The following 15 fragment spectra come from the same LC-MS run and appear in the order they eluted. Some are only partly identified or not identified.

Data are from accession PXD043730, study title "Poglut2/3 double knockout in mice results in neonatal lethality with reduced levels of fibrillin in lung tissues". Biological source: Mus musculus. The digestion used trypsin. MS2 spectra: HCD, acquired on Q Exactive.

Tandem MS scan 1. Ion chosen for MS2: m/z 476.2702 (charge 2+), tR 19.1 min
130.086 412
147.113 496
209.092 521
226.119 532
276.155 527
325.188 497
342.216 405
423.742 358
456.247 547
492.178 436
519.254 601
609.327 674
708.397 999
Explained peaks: 130.086 (y1-17) | 147.113 (y1) | 226.119 (b2-17) | 276.155 (y2) | 325.188 (b3-17) | 342.216 (b3) | 609.327 (y5) | 708.397 (y6)
Assignment: NKVGYIEK at M+1
Probability: 99%

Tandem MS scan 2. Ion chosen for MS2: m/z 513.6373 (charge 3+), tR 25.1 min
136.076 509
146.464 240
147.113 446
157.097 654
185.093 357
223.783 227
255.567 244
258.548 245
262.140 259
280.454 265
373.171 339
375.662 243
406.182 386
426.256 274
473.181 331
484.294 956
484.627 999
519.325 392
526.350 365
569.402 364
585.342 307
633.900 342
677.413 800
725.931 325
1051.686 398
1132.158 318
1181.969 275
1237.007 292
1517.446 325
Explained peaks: 147.113 (y1) | 157.097 (a2) | 185.093 (b2) | 484.294 (y13^3) | 484.627 (y13^3 13C) | 526.350 (y9^2) | 569.402 (y5) | 633.900 (y11^2) | 677.413 (y12^2) | 725.931 (y13^2) | 1051.686 (y9)
Assignment: SPSSQPEKKPLLVK at M+1
Probability: 90%

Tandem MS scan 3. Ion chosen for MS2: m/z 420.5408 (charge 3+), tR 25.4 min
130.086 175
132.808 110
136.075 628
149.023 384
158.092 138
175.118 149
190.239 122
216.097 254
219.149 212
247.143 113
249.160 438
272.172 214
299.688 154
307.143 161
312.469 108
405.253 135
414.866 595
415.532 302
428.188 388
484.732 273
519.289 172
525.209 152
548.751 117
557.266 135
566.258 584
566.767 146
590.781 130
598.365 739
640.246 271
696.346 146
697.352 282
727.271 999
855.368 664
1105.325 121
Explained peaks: 130.086 (y1-17) | 136.075 (imm. Y) | 307.143 (y2) | 405.253 (b3) | 414.866 (parent-17^3) | 428.188 (y6^2) | 484.732 (y7^2) | 525.209 (y3) | 548.751 (b8-17^2) | 557.266 (b8^2) | 566.258 (y8^2) | 640.246 (y4) | 727.271 (y5) | 855.368 (y6)
Assignment: KYLKSDW[+31.9898]C[+57.0215]K
Probability: 90%
Mass error: -0.8 ppm

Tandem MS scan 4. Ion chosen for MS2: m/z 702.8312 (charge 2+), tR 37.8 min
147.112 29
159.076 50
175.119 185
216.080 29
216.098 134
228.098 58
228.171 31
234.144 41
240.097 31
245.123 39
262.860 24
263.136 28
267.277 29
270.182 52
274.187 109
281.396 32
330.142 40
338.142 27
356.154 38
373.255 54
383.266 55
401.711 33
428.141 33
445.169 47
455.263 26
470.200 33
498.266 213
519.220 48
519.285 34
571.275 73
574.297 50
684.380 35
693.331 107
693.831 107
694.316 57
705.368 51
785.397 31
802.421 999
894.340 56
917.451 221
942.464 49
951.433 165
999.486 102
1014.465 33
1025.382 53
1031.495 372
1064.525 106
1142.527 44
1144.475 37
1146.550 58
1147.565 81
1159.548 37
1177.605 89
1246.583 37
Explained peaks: 159.076 (b2) | 175.119 (y1) | 216.098 (int(SQ)) | 228.098 (b3-18) | 274.187 (y2) | 330.142 (int(SQN)) | 356.154 (b4-18) | 373.255 (y3) | 401.711 (y6^2) | 445.169 (int(SQND)) | 470.200 (b5-18) | 571.275 (y9-18^2) | 574.297 (y4-17) | 693.831 (parent-18^2) | 694.316 (parent-17^2) | 705.368 (y5) | 785.397 (y6-17) | 802.421 (y6) | 917.451 (y7) | 1014.465 (y8-17) | 1031.495 (y8) | 1142.527 (y9-17) | 1159.548 (y9) | 1246.583 (y10)
Assignment: GTSQNDPNW[+31.9898]VVR
Probability: 90%
Mass error: +3.5 ppm

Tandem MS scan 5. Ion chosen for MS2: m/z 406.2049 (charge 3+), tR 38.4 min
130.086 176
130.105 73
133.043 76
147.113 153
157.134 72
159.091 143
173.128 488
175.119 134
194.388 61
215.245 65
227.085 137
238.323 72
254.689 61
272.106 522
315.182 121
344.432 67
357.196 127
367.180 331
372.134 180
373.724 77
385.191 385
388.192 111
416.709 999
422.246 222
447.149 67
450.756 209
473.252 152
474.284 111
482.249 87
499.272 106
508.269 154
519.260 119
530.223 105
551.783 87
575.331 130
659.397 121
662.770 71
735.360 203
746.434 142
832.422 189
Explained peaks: 130.086 (y1-17) | 133.043 (imm. C(cam)) | 147.113 (y1) | 159.091 (imm. W) | 272.106 (b2) | 315.182 (int(WK)) | 357.196 (a3) | 367.180 (b3-18) | 372.134 (int(PC[+57.0215]N)) | 385.191 (b3) | 416.709 (y6^2) | 473.252 (y7^2) | 482.249 (b4) | 499.272 (int(KIPC[+57.0215])) | 575.331 (y4) | 735.360 (y5) | 832.422 (y6)
Assignment: C[+39.9949]KIPC[+57.0215]NWKK
Probability: 75%

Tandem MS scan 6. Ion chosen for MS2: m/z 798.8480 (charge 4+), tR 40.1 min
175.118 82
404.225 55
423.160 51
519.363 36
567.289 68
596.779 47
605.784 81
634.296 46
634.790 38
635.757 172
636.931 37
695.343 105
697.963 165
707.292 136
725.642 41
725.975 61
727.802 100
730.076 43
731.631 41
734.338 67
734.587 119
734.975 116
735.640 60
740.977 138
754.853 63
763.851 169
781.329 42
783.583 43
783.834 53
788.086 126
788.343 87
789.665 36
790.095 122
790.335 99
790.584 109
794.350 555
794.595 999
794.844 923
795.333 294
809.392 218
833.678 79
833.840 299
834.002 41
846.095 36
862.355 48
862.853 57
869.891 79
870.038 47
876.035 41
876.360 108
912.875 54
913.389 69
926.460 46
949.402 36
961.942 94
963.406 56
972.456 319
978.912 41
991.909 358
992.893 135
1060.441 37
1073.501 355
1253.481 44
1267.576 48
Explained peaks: 175.118 (y1) | 404.225 (y3) | 423.160 (b6^2) | 567.289 (y4) | 596.779 (y9-18^2) | 605.784 (y9^2) | 634.296 (y10^2) | 635.757 (b11^2) | 695.343 (y5) | 707.292 (b20^3) | 727.802 (b13^2) | 740.977 (b21^3) | 754.853 (y13-18^2) | 763.851 (y13^2) | 794.350 (parent-18^4) | 794.595 (parent-17^4) | 794.844 (parent-17^4 13C) | 795.333 (b22^3) | 809.392 (y6) | 833.840 (b15^2) | 862.355 (b16^2) | 862.853 (b16^2 13C) | 869.891 (y15^2) | 876.035 (b24^3) | 912.875 (b17^2) | 961.942 (y17^2) | 963.406 (b18^2) | 972.456 (y7) | 991.909 (b19^2) | 1060.441 (b20^2) | 1073.501 (y8) | 1253.481 (b11-17) | 1267.576 (y10)
Assignment: C[+57.0215]DN[-17.0265]C[+57.0215]RRPGAAEPSPDGTTGHTYNQYTQR
Probability: 70%

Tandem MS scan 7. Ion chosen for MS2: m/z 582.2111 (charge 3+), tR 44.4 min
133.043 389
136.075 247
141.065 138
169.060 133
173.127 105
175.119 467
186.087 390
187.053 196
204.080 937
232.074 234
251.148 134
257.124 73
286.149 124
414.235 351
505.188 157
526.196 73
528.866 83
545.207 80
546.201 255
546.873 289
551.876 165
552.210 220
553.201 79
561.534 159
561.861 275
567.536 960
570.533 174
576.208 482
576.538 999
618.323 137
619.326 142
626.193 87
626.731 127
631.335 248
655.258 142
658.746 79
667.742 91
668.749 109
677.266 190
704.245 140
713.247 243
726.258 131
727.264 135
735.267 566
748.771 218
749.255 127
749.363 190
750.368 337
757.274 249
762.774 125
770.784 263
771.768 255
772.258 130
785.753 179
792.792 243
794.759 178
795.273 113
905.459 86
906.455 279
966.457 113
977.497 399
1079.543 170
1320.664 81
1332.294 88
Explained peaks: 133.043 (a1) | 136.075 (imm. Y) | 175.119 (y1) | 204.080 (a2) | 232.074 (b2) | 505.188 (y12^3) | 528.866 (y13^3) | 545.207 (y9^2) | 576.208 (parent-18^3) | 576.538 (parent-17^3) | 626.731 (y10^2) | 668.749 (y11-17^2) | 677.266 (y11^2) | 713.247 (b6) | 727.264 (y5) | 748.771 (y12-17^2) | 757.274 (y12^2) | 792.792 (y13^2)
Assignment: C[+57.0215]AC[+57.0215]TYGFTGPQC[+57.0215]ER plus a calcium ion in place of two protons (+37.947 Da), site not determined
Probability: 90%

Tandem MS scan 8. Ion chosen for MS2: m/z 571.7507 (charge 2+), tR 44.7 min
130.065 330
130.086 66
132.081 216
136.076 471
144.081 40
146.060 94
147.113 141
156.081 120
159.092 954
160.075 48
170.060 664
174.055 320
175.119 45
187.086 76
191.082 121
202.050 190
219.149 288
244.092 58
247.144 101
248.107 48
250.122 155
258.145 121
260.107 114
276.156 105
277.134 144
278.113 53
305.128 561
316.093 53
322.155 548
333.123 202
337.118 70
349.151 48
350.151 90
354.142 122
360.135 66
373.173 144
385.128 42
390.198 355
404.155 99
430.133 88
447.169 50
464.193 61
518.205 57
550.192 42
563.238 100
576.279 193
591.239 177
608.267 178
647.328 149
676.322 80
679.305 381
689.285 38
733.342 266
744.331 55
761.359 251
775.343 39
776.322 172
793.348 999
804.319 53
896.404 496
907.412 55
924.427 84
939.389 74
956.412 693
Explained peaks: 130.086 (y1-17) | 136.076 (imm. Y) | 147.113 (y1) | 159.092 (imm. W) | 244.092 (int(NE)) | 258.145 (y2-18) | 276.156 (y2) | 278.113 (int(YN)) | 322.155 (a2) | 349.151 (int(YNA)) | 350.151 (b2) | 373.173 (y3-17) | 390.198 (y3) | 404.155 (int(NAW[+31.9898])) | 447.169 (b3-17) | 464.193 (b3) | 518.205 (b4-17) | 563.238 (parent-17^2) | 591.239 (y4-17) | 608.267 (y4) | 679.305 (y5) | 775.343 (y6-18) | 776.322 (y6-17) | 793.348 (y6) | 939.389 (y7-17) | 956.412 (y7)
Assignment: WYNAW[+31.9898]NEK
Probability: 90%
Mass error: +3.5 ppm

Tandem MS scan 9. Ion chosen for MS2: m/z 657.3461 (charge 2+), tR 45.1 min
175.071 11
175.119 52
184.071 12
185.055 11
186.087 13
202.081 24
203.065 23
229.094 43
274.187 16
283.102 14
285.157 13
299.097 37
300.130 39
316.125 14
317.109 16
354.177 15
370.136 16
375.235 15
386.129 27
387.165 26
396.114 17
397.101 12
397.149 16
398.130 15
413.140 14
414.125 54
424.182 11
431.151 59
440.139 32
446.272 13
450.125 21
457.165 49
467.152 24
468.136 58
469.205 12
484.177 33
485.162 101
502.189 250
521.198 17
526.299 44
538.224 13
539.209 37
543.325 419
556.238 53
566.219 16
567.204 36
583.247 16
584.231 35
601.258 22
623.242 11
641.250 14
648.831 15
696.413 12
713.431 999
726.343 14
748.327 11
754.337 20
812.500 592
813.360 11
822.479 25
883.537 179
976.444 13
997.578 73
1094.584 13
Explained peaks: 175.071 (a2) | 175.119 (y1) | 184.071 (int(SN-18)) | 185.055 (b2-18) | 186.087 (int(NA)) | 202.081 (int(SN)) | 203.065 (b2) | 229.094 (int(NN)) | 274.187 (y2) | 285.157 (int(NAV)) | 299.097 (b3-18) | 300.130 (int(NNA)) | 316.125 (int(SNN)) | 317.109 (b3) | 375.235 (y3) | 387.165 (int(SNNA)) | 413.140 (b4-18) | 414.125 (b4-17) | 431.151 (b4) | 446.272 (y4) | 484.177 (b5-18) | 485.162 (b5-17) | 502.189 (b5) | 526.299 (y5-17) | 543.325 (y5) | 583.247 (b6-18) | 584.231 (b6-17) | 601.258 (b6) | 641.250 (b7-17) | 648.831 (parent-17^2) | 713.431 (y7) | 754.337 (b8-17) | 812.500 (y8) | 883.537 (y9) | 997.578 (y10)
Assignment: DSNNAVGLPATVR
Probability: 99%
Mass error: +3.1 ppm
Peptide ends: one end was not made by the enzyme

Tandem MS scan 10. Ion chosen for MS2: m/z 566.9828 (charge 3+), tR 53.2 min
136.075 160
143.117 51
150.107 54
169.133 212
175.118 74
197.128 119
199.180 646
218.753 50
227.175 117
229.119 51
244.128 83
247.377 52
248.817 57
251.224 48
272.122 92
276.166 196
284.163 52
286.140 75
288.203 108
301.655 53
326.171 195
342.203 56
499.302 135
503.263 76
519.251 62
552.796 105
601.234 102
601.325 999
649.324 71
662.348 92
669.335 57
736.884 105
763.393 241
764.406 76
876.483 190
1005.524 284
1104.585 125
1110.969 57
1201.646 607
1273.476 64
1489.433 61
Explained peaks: 169.133 (int(VP-28)) | 175.118 (y1) | 197.128 (int(VP)) | 199.180 (a2) | 227.175 (b2) | 229.119 (int(ID)) | 272.122 (int(DGV)) | 276.166 (y2) | 286.140 (int(IDG)) | 326.171 (int(PVE)) | 342.203 (b3) | 503.263 (y8^2) | 552.796 (y9^2) | 601.325 (y10^2) | 662.348 (y5) | 736.884 (y13^2) | 763.393 (y6) | 876.483 (y7) | 1005.524 (y8) | 1104.585 (y9) | 1201.646 (y10)
Assignment: IIDGVPVEITEKQ[+0.9840]TR
Probability: 98%
Mass error: +3.9 ppm

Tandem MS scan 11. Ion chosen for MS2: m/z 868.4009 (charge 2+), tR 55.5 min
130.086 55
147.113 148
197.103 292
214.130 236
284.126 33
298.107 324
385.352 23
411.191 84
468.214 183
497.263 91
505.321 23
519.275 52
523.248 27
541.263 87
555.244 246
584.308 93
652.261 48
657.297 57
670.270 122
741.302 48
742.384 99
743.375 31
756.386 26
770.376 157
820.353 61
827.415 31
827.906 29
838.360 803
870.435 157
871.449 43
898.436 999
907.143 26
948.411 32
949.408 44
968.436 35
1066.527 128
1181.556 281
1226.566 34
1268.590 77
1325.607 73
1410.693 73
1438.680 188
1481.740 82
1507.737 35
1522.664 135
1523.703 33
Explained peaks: 130.086 (y1-17) | 147.113 (y1) | 197.103 (b2-17) | 214.130 (b2) | 284.126 (int(PAD)) | 298.107 (y2) | 411.191 (y3) | 468.214 (y4) | 497.263 (b4) | 541.263 (int(PADSGL)) | 555.244 (y5) | 652.261 (y6-18) | 657.297 (b5) | 670.270 (y6) | 741.302 (y7) | 742.384 (a6) | 770.376 (b6) | 820.353 (y8-18) | 838.360 (y8) | 870.435 (a7) | 898.436 (b7) | 948.411 (y9-18) | 1066.527 (b9) | 1181.556 (b10) | 1268.590 (b11) | 1325.607 (b12) | 1410.693 (a13) | 1438.680 (b13) | 1522.664 (y13)
Assignment: GRPWC[+57.0215]LQPADSGLC[+47.9847]K
Probability: 90%
Mass error: +3.2 ppm

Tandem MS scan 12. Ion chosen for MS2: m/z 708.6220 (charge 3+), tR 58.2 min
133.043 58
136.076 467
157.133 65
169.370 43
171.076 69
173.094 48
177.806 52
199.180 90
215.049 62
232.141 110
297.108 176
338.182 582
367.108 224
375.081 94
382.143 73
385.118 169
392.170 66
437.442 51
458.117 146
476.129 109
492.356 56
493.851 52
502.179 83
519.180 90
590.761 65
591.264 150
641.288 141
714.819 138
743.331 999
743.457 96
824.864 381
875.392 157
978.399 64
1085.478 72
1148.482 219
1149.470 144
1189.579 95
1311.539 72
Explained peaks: 133.043 (imm. C(cam)) | 136.076 (imm. Y) | 215.049 (b2) | 338.182 (y2) | 375.081 (b3) | 458.117 (b4-18) | 476.129 (b4) | 590.761 (y9^2) | 641.288 (y10^2) | 714.819 (y11^2) | 743.331 (y12^2) | 824.864 (y13^2) | 875.392 (y14^2)
Assignment: C[+39.9949]AC[+57.0215]TYGFTGPQC[+57.0215]ERDYR
Probability: 75%

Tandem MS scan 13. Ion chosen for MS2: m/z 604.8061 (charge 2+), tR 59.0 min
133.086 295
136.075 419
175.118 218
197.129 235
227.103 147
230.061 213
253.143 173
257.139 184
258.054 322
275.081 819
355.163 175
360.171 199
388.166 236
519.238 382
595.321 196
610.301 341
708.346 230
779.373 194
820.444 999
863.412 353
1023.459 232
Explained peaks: 258.054 (b2-17) | 275.081 (b2) | 360.171 (a3) | 388.166 (b3) | 610.301 (y5) | 820.444 (y7)
Assignment: C[+57.0215]NIPIMGFQK at M+1
Probability: 75%

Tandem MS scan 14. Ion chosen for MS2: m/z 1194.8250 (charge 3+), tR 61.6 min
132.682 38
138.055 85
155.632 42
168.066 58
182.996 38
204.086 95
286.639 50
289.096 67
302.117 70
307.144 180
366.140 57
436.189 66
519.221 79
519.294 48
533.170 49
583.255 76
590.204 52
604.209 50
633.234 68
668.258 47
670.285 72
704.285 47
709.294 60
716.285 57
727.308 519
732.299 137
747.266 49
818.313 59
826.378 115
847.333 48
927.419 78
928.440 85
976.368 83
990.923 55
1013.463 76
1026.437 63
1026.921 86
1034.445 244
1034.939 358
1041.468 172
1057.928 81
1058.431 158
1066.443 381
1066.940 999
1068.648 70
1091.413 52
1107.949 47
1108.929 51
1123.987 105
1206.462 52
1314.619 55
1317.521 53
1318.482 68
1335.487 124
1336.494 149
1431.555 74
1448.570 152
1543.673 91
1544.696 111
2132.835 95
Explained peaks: 289.096 (int(GAC[+57.0215])) | 302.117 (int(P[+15.9949]GM)) | 307.144 (y2) | 436.189 (y3) | 533.170 (int(DEC[+57.0215]Q)) | 583.255 (y4) | 590.204 (int(P[+15.9949]GMC[+57.0215]Q)) | 633.234 (b6) | 670.285 (y5) | 709.294 (y6-18) | 727.308 (y6) | 732.299 (b7) | 826.378 (y7) | 847.333 (b8) | 927.419 (y8) | 976.368 (b9) | 1041.468 (y9) | 1057.928 (y19-17^2) | 1058.431 (y19-17^2 13C) | 1066.443 (y19^2) | 1066.940 (y19^2 13C) | 1318.482 (b12-17) | 1335.487 (b12) | 1336.494 (b12 13C) | 1431.555 (b13-17) | 1448.570 (b13)
Assignment: TGAC[+57.0215]QDVDEC[+57.0215]QAIP[+15.9949]GMC[+57.0215]QGGNC[+57.0215]INTVGSFEC[+57.0215]K at M+3
Probability: 65%
Close rivals: TGAC[+57.0215]QDVDEC[+57.0215]QAIPGM[+15.9949]C[+57.0215]QGGNC[+57.0215]INTVGSFEC[+57.0215]K at M+3 (confidence 20%)

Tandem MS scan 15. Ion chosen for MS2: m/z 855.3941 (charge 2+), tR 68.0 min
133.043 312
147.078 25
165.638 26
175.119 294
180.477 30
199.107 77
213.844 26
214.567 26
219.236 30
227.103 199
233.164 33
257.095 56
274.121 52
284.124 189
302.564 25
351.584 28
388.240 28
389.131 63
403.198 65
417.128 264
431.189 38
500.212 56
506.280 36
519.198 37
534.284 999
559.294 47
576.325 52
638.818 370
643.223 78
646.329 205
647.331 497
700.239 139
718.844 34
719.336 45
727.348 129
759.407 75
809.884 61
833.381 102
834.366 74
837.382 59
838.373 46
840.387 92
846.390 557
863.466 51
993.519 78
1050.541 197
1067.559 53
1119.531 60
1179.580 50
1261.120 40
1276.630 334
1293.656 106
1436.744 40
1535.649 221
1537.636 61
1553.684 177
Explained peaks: 133.043 (imm. C(cam)) | 175.119 (y1) | 199.107 (int(PE-28)) | 227.103 (int(PE)) | 257.095 (b2) | 274.121 (int(LC[+57.0215])) | 284.124 (int(PEG)) | 388.240 (y3) | 389.131 (a3) | 417.128 (b3) | 431.189 (int(PEGF)) | 534.284 (y10^2) | 559.294 (y5-17) | 576.325 (y5) | 638.818 (y12-17^2) | 643.223 (b5) | 646.329 (y6-17) | 647.331 (y12^2) | 700.239 (b6) | 718.844 (y13-17^2) | 727.348 (y13^2) | 759.407 (y7-17) | 846.390 (parent-18^2) | 863.466 (y8) | 993.519 (y9-17) | 1050.541 (y10-17) | 1067.559 (y10) | 1179.580 (y11-17) | 1276.630 (y12-17) | 1293.656 (y12) | 1535.649 (b14)
Assignment: C[+39.9949]LC[+57.0215]PEGFSLSSTGRR
Probability: 75%